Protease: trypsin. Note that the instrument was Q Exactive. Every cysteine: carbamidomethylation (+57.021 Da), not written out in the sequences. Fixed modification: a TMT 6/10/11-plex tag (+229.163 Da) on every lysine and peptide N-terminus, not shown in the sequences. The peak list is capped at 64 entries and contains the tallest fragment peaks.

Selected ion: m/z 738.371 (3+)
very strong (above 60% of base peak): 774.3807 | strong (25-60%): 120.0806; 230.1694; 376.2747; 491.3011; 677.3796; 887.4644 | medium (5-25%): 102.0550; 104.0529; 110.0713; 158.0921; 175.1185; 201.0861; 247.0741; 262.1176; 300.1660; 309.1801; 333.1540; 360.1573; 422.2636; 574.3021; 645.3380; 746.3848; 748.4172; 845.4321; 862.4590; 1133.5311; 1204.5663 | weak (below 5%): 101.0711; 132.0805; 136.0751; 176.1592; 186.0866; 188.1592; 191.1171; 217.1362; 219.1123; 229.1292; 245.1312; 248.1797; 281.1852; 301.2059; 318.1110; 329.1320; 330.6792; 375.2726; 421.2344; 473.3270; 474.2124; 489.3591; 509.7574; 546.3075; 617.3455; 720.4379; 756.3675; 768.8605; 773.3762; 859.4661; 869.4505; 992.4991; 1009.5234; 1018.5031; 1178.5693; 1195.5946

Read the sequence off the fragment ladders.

A precursor at m/z 738.371 with charge 3+ means a neutral mass of 2212.091 Da.

y ladder (C-terminus first), start = water + proton (19.018):
y1 376.2747: +357.2569 = K(+229.16)
y2 491.3011: +115.0264 = D
y3 677.3796: +186.0785 = W
y4 748.4172: +71.0376 = A
y5 862.4590: +114.0418 = N
y6 1009.5234: +147.0644 = F
y 1195.5946: +186.0712 = tentatively W, or A + D, or E + G, order unknown
The last y ion falls 1017.50 short of MH+, which corresponds to a gap (residues unknown)

In the b series, reading runs from the N-terminus and begins at a proton (1.007):
b1 301.2059: +300.1986 = A with the terminal +229.16
b 574.3021: +273.0962 = tentatively C(+57.02) + L/I, or S + W, order unknown
b 645.3380: +71.0359 = A
b 774.3807: +129.0427 = E
b 887.4644: +113.0837 = L/I
b 1018.5031: +131.0387 = M
b 1133.5311: +115.0280 = D
b 1204.5663: +71.0352 = A

Sequence with mass gaps: A<gap 273.0962>AELMDAFNAWDK. Read L as L or I.

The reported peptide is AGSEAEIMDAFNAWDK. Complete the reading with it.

Gap 273.0962 -> GSE (273.096)
The peptide's calculated mass is 2212.088 Da.

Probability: 0.99
Labelled peaks: 774.38 b(6) | 376.27 y(1) | 887.46 b(7) | 120.08 imm(F) | 677.38 y(3) | 491.30 y(2) | 230.17 tag ion | 645.34 b(5) | 1133.53 b(9) | 104.05 imm(M) | 574.30 b(4) | 748.42 y(4) | 247.07 internal MD | 102.06 imm(E) | 862.46 y(5) | 360.16 internal IMD | 262.12 internal FN | 1204.57 b(10) | 746.38 a(6) | 845.43 y(5)-NH3 | 201.09 internal EA | 333.15 internal AFN | 158.09 internal NA-CO | 1018.50 b(8) | 186.09 internal NA | 330.68 y(3)-NH3++ | 318.11 internal MDA | 1009.52 y(6) | 191.12 internal AF-CO | 859.47 a(7) | 992.50 y(6)-NH3 | 1195.59 y(8) | 869.45 b(7)-H2O | 245.13 internal IM | 217.14 internal IM-CO | 1178.57 y(8)-NH3 | 301.21 b(1) | 756.37 b(6)-H2O | 617.35 a(5) | 546.31 a(4) | 219.11 internal AF